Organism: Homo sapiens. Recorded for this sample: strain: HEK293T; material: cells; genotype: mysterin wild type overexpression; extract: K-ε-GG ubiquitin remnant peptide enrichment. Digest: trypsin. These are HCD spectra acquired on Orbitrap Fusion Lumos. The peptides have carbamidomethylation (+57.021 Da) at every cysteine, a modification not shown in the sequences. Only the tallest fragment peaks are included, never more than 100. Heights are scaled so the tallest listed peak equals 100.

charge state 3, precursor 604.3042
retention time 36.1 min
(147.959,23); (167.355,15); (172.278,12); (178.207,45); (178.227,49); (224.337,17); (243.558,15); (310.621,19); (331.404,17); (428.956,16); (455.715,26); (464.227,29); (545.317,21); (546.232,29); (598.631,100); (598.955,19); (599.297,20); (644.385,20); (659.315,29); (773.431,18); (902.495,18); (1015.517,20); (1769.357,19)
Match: RMEELHNQEVQK[GG]R
Match probability: 99%
Mods: a diglycine remnant of ubiquitin on K12
Calculated mass: 1809.8904 Da
Precursor mass error: +0.2 ppm
Bonds covered: 7 of 12
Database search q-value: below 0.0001
Protein: Non-POU domain-containing octamer-binding protein (NONO, Q15233)
Protein's organism: Homo sapiens
Order taken from the database: R1-E4, Q11-R13
Explained peaks: 455.715 b7^2, 545.317 y3, 546.232 b4, 598.631 precursor-NH3^3, 644.385 y4, 659.315 b5, 773.431 y5, 1015.517 y7